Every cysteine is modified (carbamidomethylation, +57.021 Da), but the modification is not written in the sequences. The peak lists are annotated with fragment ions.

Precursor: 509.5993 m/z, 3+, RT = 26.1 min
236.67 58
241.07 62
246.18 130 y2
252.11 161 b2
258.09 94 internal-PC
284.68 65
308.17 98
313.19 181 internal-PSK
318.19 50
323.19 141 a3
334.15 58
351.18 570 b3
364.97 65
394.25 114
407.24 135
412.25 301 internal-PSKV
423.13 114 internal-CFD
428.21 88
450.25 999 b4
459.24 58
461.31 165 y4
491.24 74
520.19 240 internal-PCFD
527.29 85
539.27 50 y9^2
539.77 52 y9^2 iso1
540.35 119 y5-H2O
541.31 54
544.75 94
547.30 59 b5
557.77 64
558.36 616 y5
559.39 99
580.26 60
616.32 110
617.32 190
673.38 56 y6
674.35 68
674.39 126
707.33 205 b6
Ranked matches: {"[+43.0058]-AHVVPCFDPSKVK": "90%"}
Precursor mass error: +3.2 ppm | Explained intensity: 69% | Bond coverage: 9 of 12 | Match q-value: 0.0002 | Precursor neutral mass: 1525.776 Da

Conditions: The sample under study is from Ovis aries. Digestion enzyme: trypsin. MS instrument: timsTOF Pro.